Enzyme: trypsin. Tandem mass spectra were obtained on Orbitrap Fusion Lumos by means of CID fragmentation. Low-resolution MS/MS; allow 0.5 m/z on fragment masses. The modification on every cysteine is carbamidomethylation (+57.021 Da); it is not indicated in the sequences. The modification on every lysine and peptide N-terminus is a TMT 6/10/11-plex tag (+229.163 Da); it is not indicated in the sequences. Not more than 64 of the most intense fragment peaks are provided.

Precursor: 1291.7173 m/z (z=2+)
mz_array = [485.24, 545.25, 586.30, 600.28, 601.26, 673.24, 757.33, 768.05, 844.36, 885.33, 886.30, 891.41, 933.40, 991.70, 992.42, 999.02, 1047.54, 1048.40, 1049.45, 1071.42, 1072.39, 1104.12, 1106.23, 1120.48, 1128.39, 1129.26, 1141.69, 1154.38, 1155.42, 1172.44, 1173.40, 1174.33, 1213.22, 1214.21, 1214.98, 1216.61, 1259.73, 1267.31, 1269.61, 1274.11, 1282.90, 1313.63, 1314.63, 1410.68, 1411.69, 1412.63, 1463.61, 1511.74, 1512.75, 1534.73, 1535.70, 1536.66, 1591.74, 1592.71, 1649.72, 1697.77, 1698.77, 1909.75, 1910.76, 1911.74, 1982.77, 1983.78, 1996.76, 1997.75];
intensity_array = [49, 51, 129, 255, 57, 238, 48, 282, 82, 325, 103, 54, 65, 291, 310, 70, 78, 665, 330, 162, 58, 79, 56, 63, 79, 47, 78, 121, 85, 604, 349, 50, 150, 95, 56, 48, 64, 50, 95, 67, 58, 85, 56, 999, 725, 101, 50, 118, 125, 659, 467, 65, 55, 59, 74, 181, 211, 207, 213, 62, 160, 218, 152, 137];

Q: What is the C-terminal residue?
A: It is lysine (K).

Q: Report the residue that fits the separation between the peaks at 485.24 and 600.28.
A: That is a gap of 115.04, so it matches aspartate (D) (residue mass 115.03).

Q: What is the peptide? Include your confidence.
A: AAIDWFDGKEFSGNPIK
Assignment confidence: confident, 99%

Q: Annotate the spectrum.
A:
1048.40	b7+
1534.73	y10+
1535.70	y10+ iso1
1049.45	b7+ iso1
992.42	y13++
768.05	y10++
600.28	b4+
1983.78	y13+ iso1
1982.77	y13+
1996.76	b14+
1997.75	b14+ iso1
586.30	y3+
844.36	y6+
1104.12	b16++
1141.69	y16++
1047.54	b15++
1649.72	y11+
999.02	b14++
933.40	b6+
1120.48	y8+
1592.71	b10+ iso1
601.26	b4+ iso1
1106.23	y15++
1591.74	b10+
485.24	b3+
757.33	y5+

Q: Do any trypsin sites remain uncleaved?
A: The chain stayed uncut after K9, which makes 1.

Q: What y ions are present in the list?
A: y3, y5, y6, y8, y10, y11, y13, y15 and y16.